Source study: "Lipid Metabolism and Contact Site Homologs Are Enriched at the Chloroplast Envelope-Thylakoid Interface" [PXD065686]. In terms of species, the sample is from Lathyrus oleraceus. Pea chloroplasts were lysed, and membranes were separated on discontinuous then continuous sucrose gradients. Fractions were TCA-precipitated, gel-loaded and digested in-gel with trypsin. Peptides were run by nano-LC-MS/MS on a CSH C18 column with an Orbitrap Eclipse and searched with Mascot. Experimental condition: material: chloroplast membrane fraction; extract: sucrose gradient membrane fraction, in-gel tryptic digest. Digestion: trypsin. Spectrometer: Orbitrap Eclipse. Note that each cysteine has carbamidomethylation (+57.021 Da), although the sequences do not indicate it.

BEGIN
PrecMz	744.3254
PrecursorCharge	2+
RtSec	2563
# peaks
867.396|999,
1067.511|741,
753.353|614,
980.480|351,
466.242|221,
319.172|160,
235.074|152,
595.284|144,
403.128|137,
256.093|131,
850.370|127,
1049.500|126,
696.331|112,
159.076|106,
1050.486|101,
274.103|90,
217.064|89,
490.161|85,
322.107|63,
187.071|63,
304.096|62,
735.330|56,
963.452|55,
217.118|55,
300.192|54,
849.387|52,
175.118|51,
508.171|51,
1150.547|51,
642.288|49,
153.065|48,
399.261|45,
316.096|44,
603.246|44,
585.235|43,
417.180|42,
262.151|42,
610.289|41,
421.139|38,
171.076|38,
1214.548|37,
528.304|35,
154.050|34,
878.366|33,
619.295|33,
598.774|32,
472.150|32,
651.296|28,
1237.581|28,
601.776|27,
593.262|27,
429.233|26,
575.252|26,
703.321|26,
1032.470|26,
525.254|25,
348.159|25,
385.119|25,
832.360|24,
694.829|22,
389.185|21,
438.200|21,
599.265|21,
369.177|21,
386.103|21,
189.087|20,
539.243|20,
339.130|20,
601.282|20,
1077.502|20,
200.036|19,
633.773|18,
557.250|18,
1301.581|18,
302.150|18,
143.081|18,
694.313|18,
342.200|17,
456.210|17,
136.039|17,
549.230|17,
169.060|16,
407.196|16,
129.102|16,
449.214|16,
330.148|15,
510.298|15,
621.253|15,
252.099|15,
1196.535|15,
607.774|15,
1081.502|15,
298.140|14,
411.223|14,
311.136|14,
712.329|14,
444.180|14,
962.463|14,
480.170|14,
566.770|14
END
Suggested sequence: DASM(+15.99)SLNGTEFGSR
Confidence: high, 99%
Also possible: none in contention
Mods: oxidation on M4; Calculated monoisotopic mass: 1486.6358 Da; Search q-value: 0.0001; Taxon: Pisum sativum; Order taken from the database: D1-A2
Explained peaks:
a2	159.08
b2-H2O	169.06
y1	175.12
b2	187.07
internal SM(+15.99)-H2O	217.06
internal SM(+15.99)	235.07
b3-H2O	256.09
y2	262.15
b3	274.10
y3-NH3	302.15
internal SM(+15.99)S-H2O	304.10
y3	319.17
internal SM(+15.99)S	322.11
internal M(+15.99)SL-H2O	330.15
internal M(+15.99)SL	348.16
b4-H2O	403.13
b4	421.14
y4-NH3	449.21
y4	466.24
b5-H2O	490.16
b5	508.17
y10-H2O^2	525.25
a6	593.26
y5	595.28
y11-H2O^2	598.77
y11-NH3^2	599.27
b6-H2O	603.25
y11^2	607.77
y12-CH4SO^2	619.30
b6	621.25
y12-H2O^2	642.29
y12^2	651.30
y6	696.33
precursor-CH4SO^2	712.33
y7	753.35
y8-H2O	849.39
y8-NH3	850.37
y8	867.40
y9-H2O	962.46
y9-NH3	963.45
y9	980.48
y10-H2O	1049.50
y10-NH3	1050.49
y10	1067.51
y11-CH4SO	1150.55
y11-H2O	1196.54
y11	1214.55
y12-CH4SO	1237.58
y12	1301.58